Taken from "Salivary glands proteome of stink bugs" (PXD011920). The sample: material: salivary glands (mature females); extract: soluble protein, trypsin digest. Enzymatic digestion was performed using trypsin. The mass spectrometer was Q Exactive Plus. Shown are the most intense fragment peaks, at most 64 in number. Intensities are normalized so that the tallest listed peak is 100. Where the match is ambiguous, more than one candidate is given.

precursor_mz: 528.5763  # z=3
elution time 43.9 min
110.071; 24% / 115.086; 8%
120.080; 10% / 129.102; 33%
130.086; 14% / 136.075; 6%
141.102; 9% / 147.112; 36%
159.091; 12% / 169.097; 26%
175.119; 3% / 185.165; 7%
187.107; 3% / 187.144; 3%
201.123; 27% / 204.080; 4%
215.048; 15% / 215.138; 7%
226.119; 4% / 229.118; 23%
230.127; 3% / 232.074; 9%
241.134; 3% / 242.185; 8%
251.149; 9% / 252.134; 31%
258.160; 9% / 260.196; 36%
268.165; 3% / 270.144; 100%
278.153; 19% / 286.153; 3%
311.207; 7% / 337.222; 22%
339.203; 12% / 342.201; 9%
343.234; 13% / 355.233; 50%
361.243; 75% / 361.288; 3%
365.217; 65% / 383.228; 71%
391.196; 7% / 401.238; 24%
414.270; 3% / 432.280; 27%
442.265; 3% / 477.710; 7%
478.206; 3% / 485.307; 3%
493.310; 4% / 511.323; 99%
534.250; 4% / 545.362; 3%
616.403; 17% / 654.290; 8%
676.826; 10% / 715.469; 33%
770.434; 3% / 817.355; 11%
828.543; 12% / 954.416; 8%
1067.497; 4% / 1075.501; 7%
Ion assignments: 147.112 y1+ +K | 278.153 y2+ +M | 654.290 y5+ +FND | 817.355 y6+ +Y | 954.416 y7+ +H | 477.710 y7++ | 1067.497 y8+ +L | 534.250 y8++ | 676.826 y10++ +WV | 232.074 b2+ +AC(cam) | 129.102 y1-H2O+ | 130.086 y1-NH3+ | 204.080 a2+ | 110.071 Imm-H | 120.080 Imm-F | 136.075 Imm-Y | 159.091 Imm-W
Candidate: AC(cam)WVLHYFNDMK
Est. probability: 98%
Modified residues: carbamidomethylation on C2; Formula: C73H102N18O18S2; Matched intensity: 19%; Order taken from the database: A1-C2, W3-V4, F8-D10